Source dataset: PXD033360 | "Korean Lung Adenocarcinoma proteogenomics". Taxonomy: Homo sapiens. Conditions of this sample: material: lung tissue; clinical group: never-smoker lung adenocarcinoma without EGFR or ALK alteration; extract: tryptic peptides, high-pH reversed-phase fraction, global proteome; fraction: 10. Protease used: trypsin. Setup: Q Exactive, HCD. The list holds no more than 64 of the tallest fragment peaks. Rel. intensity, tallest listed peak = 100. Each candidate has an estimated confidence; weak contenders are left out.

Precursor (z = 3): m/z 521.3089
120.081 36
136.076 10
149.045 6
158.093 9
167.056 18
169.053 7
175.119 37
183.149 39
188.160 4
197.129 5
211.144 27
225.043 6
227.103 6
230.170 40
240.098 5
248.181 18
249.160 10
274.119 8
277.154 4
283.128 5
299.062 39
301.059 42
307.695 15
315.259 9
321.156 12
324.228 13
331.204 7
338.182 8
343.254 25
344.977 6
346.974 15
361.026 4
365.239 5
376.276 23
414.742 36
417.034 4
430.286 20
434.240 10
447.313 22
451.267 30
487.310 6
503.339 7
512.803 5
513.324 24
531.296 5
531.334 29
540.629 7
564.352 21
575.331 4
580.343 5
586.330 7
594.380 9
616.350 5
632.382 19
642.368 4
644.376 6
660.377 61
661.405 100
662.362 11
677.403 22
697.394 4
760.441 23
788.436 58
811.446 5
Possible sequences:
1) (tmt)-LSTEQIPILYR, 0.99
PTMs: a TMT 6/10/11-plex tag on the N-terminus
Error: -1.9 ppm
Bond coverage: 10 of 10
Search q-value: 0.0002
Precursor neutral mass: 1560.905 Da
Ion assignments:
- 175.119: y1
- 338.182: y2
- 451.267: y3
- 564.352: y4
- 661.405: y5
- 331.204: y5^2
- 343.254: b1
- 430.286: b2
- 531.334: b3
- 660.377: b4
- 788.436: b5
- 158.093: y1-NH3
- 321.156: y2-NH3
- 434.240: y3-NH3
- 644.376: y5-NH3
- 513.324: b3-H2O
- 642.368: b4-H2O
- 315.259: a1
- 503.339: a3
- 632.382: a4
- 760.441: a5
- 183.149: internal IP-CO
- 211.144: internal IP
- 249.160: internal LY-CO
- 277.154: internal LY
- 324.228: internal IPI
- 136.076: immonium Y
- 230.170: cleaved tag